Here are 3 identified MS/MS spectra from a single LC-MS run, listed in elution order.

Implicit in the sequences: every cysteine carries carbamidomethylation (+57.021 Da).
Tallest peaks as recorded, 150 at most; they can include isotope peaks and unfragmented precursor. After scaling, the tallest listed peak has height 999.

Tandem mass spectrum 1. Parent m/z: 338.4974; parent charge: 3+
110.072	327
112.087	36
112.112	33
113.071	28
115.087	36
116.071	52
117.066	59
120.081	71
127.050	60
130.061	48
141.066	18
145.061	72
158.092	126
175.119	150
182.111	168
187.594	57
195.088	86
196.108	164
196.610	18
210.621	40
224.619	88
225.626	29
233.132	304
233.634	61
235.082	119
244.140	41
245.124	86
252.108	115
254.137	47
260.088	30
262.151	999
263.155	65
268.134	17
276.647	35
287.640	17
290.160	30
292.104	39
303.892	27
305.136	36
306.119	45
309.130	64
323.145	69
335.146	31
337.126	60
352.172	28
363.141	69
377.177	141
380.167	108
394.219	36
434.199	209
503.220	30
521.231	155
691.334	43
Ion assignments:
| m/z | ion |
|---|---|
| 175.119 | y1 |
| 262.151 | y2 |
| 377.177 | y3 |
| 434.199 | y4 |
| 521.231 | y5 |
| 691.334 | y7 |
| 323.145 | b3 |
| 380.167 | b4 |
| 244.140 | y2-H2O |
| 245.124 | y2-NH3 |
| 503.220 | y5-H2O |
| 305.136 | b3-H2O |
| 306.119 | b3-NH3 |
| 363.141 | b4-NH3 |
| 158.092 | a2 |
| 352.172 | a4 |
| 117.066 | int SG-CO |
| 127.050 | int SG-H2O |
| 145.061 | int SG |
| 195.088 | int HG |
| 252.108 | int NH |
| 260.088 | int SGD |
| 309.130 | int NHG |
| 110.072 | imm H |
| 112.087 | imm R-NH3 |
| 263.155 | y2 isotope |
Suggested sequence: ANHGLSGDSR - 99%

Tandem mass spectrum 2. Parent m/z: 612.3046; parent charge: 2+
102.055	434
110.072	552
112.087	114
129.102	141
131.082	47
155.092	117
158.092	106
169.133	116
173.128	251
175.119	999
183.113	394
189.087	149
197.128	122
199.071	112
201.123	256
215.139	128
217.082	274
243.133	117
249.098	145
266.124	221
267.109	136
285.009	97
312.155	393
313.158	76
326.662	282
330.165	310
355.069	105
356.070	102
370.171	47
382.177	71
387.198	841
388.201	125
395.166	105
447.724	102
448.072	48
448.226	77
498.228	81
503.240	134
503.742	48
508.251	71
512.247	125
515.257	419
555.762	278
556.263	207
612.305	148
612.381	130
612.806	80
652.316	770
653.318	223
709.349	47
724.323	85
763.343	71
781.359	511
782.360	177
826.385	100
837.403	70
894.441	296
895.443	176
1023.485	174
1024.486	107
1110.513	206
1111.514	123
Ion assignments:
| m/z | ion |
|---|---|
| 175.119 | y1 |
| 387.198 | y3 |
| 515.257 | y4 |
| 652.316 | y5 |
| 326.662 | y5 2+ |
| 781.359 | y6 |
| 894.441 | y7 |
| 447.724 | y7 2+ |
| 1023.485 | y8 |
| 512.247 | y8 2+ |
| 1110.513 | y9 |
| 555.762 | y9 2+ |
| 201.123 | b2 |
| 330.165 | b3 |
| 709.349 | b6 |
| 837.403 | b7 |
| 158.092 | y1-NH3 |
| 370.171 | y3-NH3 |
| 498.228 | y4-NH3 |
| 763.343 | y6-H2O |
| 382.177 | y6-H2O 2+ |
| 503.240 | y8-H2O 2+ |
| 183.113 | b2-H2O |
| 312.155 | b3-H2O |
| 173.128 | a2 |
| 612.305 | p 2+ |
| 189.087 | int SE-CO |
| 199.071 | int SE-H2O |
| 215.139 | int EL-CO |
| 217.082 | int SE |
| 243.133 | int EL |
| 249.098 | int EH-H2O |
| 266.124 | int HQ |
| 267.109 | int EH |
| 395.166 | int EHQ |
| 508.251 | int LEHQ |
| 102.055 | imm E |
| 110.072 | imm H |
| 112.087 | imm R-NH3 |
| 313.158 | b3-H2O isotope |
| 388.201 | y3 isotope |
| 448.226 | y7 2+ isotope |
| 503.742 | y8-H2O 2+ isotope |
| 556.263 | y9 2+ isotope |
| 612.806 | p 2+ isotope |
| 653.318 | y5 isotope |
| 782.360 | y6 isotope |
| 895.443 | y7 isotope |
| 1024.486 | y8 isotope |
| 1111.514 | y9 isotope |
Suggested sequence: LSELEHQPDR - 99%

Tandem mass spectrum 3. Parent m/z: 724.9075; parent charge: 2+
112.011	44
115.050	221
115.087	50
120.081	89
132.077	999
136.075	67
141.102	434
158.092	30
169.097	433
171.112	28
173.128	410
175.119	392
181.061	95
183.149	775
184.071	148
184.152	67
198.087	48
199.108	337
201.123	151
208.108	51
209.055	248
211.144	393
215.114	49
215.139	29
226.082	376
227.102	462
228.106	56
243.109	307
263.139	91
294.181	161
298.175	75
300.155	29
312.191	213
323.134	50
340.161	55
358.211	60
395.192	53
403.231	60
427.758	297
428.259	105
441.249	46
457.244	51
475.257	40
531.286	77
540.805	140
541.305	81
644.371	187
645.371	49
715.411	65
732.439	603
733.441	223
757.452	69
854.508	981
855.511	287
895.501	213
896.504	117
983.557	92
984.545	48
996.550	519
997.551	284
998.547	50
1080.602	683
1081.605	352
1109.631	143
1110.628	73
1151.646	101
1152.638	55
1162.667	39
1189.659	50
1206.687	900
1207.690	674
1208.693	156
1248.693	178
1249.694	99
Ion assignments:
| m/z | ion |
|---|---|
| 175.119 | y1 |
| 403.231 | y3 |
| 531.286 | y4 |
| 644.371 | y5 |
| 757.452 | y6 |
| 854.508 | y7 |
| 427.758 | y7 2+ |
| 983.557 | y8 |
| 1080.602 | y9 |
| 540.805 | y9 2+ |
| 1151.646 | y10 |
| 1248.693 | y11 |
| 201.123 | b2 |
| 298.175 | b3 |
| 158.092 | y1-NH3 |
| 173.128 | a2 |
| 395.192 | int PAPE |
| 428.259 | y7 2+ isotope |
| 541.305 | y9 2+ isotope |
| 645.371 | y5 isotope |
| 855.511 | y7 isotope |
| 1081.605 | y9 isotope |
| 1249.694 | y11 isotope |
Suggested sequence: SLPAPEPILQLDR - 99%

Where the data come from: Sample organism: Synechococcus elongatus PCC 7942 = FACHB-805. Enzyme: trypsin. Instrument used: Q Exactive.